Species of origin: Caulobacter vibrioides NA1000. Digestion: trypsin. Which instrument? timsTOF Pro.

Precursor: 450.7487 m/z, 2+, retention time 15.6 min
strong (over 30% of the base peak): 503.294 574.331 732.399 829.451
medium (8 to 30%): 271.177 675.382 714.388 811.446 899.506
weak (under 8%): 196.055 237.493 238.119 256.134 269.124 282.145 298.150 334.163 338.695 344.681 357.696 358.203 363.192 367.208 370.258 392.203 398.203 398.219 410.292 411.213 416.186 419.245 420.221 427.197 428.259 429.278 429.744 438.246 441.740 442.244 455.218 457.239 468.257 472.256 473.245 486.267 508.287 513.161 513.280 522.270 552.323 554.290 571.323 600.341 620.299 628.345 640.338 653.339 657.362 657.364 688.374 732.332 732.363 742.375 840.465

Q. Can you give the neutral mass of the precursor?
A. Neutral mass: 899.483 Da; formula: (m/z − 1.00728) × 2.

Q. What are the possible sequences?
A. APGTAGGTLR
Confidence in the match: 0.99

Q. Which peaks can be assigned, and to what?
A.
271.177,y2-17
357.696,y8-18(2+)
398.203,b5
428.259,y4-18
441.740,precursor-18(2+)
486.267,y5-17
503.294,y5
574.331,y6
657.364,y7-18
675.382,y7
714.388,y8-18
732.399,y8
811.446,y9-18
829.451,y9

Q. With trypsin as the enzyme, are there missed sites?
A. None present.

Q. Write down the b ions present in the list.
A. b5.

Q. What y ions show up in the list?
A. y5, y6, y7, y8 and y9.

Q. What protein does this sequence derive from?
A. TadC-related pilus assembly protein CpaH (cpaH, A0A0H3CC31), residues 100 to 109.